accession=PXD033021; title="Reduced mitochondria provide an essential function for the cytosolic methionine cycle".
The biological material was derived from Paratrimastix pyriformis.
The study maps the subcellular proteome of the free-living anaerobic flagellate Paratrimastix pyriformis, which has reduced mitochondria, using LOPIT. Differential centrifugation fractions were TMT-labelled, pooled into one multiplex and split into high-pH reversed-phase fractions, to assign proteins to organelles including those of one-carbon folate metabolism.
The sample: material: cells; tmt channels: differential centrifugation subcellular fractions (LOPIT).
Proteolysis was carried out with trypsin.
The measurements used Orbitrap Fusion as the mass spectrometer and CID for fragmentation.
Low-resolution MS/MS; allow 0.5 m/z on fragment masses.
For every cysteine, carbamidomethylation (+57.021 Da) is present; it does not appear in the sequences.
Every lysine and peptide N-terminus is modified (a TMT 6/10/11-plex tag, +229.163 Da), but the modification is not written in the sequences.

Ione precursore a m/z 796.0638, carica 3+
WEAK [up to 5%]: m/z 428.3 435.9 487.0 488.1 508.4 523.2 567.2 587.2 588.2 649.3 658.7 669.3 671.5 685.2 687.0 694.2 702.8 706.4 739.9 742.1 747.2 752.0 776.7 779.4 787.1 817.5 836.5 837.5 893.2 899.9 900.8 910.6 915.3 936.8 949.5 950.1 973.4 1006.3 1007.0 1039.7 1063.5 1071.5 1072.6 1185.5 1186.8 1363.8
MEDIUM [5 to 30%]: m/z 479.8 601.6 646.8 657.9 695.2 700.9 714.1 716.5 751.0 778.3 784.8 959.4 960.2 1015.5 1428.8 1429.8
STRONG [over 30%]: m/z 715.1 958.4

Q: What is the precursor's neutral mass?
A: Result 2385.170 Da; calc: (m/z − 1.00728) × 3.

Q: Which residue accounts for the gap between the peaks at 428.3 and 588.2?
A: The two peaks differ by 159.9; this matches cysteine (C) with carbamidomethylation, residue mass 160.0.

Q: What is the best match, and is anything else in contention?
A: VVCLQEGWNIPFFMCTR - secure

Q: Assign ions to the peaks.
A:
- y(4), 567.2
- y(7), 958.4
- y(8), 1071.5
- y(9), 1185.5
- y(14)²⁺, 899.9
- b(2), 428.3
- b(3), 588.2
- b(7), 1015.5
- b(8)²⁺, 601.6
- y(7)²⁺ or b(6)²⁺, 479.8
- b(10)²⁺ or y(11)²⁺, 715.1
- y(7)+i, 959.4

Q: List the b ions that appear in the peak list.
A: b2, b3, b7 and b8.

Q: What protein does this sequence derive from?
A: Beta-alanine synthase (PAPYR_7641, A0ABQ8UCJ0), residues 117 to 133.

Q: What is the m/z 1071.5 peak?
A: Ion: y(8). m/z: 1071.5. Corresponds to the last 8 residues (IPFFMCTR), charge 1+.